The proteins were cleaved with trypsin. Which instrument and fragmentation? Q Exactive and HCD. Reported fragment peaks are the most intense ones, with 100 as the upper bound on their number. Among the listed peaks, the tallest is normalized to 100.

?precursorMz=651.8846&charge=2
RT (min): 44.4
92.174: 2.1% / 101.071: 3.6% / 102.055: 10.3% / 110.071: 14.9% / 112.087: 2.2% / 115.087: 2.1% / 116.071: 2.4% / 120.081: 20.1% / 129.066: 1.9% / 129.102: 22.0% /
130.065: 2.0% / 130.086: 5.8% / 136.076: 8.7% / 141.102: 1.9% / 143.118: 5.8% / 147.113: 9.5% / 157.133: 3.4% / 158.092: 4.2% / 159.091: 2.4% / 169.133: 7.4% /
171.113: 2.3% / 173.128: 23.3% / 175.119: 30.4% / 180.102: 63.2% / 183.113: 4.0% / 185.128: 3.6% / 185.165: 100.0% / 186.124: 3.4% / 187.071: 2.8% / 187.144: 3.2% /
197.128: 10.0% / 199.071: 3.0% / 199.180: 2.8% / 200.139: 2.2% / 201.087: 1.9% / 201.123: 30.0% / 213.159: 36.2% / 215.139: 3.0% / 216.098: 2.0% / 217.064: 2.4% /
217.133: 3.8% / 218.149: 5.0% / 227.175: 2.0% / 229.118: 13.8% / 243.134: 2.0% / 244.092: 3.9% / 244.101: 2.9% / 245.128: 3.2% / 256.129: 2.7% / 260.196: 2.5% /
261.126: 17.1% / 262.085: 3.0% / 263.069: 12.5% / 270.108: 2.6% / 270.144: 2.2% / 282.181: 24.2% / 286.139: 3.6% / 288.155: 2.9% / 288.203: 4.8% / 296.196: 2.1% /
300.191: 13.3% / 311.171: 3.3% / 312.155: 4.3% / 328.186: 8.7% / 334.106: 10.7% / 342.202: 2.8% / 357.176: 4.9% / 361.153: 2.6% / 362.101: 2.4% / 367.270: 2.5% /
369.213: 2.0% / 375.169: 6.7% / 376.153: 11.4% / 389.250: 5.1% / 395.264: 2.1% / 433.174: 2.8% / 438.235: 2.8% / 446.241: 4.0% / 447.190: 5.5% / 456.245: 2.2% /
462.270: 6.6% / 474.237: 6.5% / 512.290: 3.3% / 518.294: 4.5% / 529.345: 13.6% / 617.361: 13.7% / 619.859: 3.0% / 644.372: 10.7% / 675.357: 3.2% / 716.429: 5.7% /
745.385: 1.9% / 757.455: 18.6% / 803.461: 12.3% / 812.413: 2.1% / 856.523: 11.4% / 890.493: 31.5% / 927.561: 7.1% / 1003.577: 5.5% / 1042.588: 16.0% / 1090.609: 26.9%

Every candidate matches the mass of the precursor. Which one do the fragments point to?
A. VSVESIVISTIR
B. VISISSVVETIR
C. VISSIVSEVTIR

Answer: B

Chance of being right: 0.99
Peak labels:
m/z 185.165: a2+
m/z 213.159: b2+
m/z 890.493: y8+
m/z 175.119: y1+
m/z 1090.609: y10+
m/z 282.181: b3-H2O+
m/z 617.361: y5+
m/z 300.191: b3+
m/z 803.461: y7+
m/z 102.055: Imm-E
m/z 328.186: internal VVE
m/z 716.429: y6+
m/z 1003.577: y9+
m/z 389.250: y3+
m/z 288.203: y2+
m/z 518.294: y4+
m/z 158.092: y1-NH3+
m/z 288.155: internal SIS
m/z 112.087: Imm-R-NH3
m/z 270.144: internal SIS-H2O
m/z 395.264: b4-H2O+
Probable co-eluting peptide: IM[Oxidation]DAVIDQLLR (2+), giving b2+ 261.126, b3+ 376.153, b4+ 447.190, y4+ 529.345, y5+ 644.372, y6+ 757.455, y7+ 856.523, y8+ 927.561, y9+ 1042.588